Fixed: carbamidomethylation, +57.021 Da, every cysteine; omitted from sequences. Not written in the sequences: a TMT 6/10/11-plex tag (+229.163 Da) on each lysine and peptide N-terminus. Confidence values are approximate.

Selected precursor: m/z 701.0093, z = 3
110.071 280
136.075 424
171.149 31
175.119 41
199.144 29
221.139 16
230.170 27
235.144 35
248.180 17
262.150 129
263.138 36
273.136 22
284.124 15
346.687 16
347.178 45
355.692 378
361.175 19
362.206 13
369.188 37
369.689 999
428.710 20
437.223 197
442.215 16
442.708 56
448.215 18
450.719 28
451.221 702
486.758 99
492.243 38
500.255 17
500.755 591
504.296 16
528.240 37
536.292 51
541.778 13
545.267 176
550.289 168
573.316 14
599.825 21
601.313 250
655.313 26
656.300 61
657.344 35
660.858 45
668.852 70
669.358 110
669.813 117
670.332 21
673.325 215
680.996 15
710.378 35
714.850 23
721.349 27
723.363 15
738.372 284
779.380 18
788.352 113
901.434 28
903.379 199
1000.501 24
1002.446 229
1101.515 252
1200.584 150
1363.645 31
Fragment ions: y1 at 175.119; y2 at 262.150; y4 at 448.215; y5 at 545.267; y5++ at 273.136; y6 at 673.325; y7 at 788.352; y8 at 903.379; y9 at 1002.446; y10 at 1101.515; y11 at 1200.584; y12 at 1363.645; b3 at 601.313; b4 at 738.372; b4++ at 369.689; b5 at 901.434; b5++ at 451.221; b6 at 1000.501; b6++ at 500.755; b7++ at 550.289; b8++ at 599.825; b10++ at 714.850; y5-NH3 at 528.240; y6-H2O at 655.313; y6-NH3 at 656.300; b4-NH3 at 721.349; b4-NH3++ at 361.175; b5-H2O++ at 442.215; b5-NH3++ at 442.708; b6-NH3++ at 492.243; b7-NH3++ at 541.778; a3 at 573.316; a4 at 710.378; internal VV-CO at 171.149; internal VV at 199.144; internal YV-CO at 235.144; internal YV at 263.138; internal PGE at 284.124; internal YVV at 362.206; Imm-H at 110.071; Imm-Y at 136.075; whole tag at 230.170
Call: QENHYVVVDDQPGESR
Chance of being right: 99%
Modified residues: only the fixed ones; Elemental formula: C86[13C]4H138N25[15N]O32; Monoisotopic mass: 2100.0075 Da; Precursor mass error: -0.7 ppm; Matched intensity: 81%; Bond coverage: 12 of 15; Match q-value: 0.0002; Protein: Rhodanese-like domain-containing protein (DQK91_14105, A0A6P1ZFZ2)

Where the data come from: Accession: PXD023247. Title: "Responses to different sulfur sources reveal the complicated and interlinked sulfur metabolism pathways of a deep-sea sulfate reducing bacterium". Derived from Oceanidesulfovibrio marinus. Experimental condition: run type: fraction series; strain: CS1; material: cells. Enzyme used for proteolysis: trypsin. How were the spectra acquired? On Q Exactive Plus, using HCD.